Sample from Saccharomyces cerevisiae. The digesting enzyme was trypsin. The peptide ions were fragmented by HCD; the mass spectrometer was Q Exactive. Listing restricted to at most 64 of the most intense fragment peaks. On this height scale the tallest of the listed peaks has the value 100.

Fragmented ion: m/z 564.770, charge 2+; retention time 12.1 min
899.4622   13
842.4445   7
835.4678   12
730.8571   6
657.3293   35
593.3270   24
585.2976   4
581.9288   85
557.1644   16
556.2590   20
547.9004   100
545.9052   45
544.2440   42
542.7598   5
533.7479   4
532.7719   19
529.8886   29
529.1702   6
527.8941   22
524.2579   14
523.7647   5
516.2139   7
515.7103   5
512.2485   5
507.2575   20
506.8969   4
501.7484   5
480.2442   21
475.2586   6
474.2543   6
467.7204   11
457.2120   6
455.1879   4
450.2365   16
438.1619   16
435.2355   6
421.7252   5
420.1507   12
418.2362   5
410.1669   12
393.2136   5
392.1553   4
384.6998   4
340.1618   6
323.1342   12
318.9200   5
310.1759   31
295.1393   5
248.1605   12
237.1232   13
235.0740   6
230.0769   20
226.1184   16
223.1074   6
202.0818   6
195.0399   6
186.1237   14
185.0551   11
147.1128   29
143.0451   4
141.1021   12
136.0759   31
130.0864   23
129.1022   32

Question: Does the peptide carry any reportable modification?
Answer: Yes, modified as follows: carbamidomethylation on K4 and oxidation on M7.

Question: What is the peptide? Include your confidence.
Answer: DNGK(cam)LSM(ox)YK
Match probability: 90%

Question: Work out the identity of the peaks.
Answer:
- 129.10: y1-H2O
- 130.09: y1-NH3
- 136.08: immonium Y
- 147.11: y1
- 202.08: a2
- 230.08: b2
- 310.18: y2
- 393.21: y3-CH4SO
- 418.24: y7-CH4SO++
- 421.73: y6++
- 450.24: y7++
- 455.19: b4-NH3
- 457.21: y3
- 475.26: y8-CH4SO++
- 480.24: y4-CH4SO
- 507.26: y8++
- 532.77: precursor-CH4SO++
- 544.24: y4
- 556.26: precursor-NH3++
- 585.30: b5
- 593.33: y5-CH4SO
- 657.33: y5
- 835.47: y7-CH4SO
- 842.44: y6
- 899.46: y7

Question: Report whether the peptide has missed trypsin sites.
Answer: None were missed.

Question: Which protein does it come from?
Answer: Dolichyl-diphosphooligosaccharide--protein glycosyltransferase subunit SWP1 (SWP1, Q02795), residues 102 to 110.

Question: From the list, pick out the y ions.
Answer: y1, y2, y3, y4, y5, y6, y7 and y8.

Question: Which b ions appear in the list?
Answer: b2 and b5.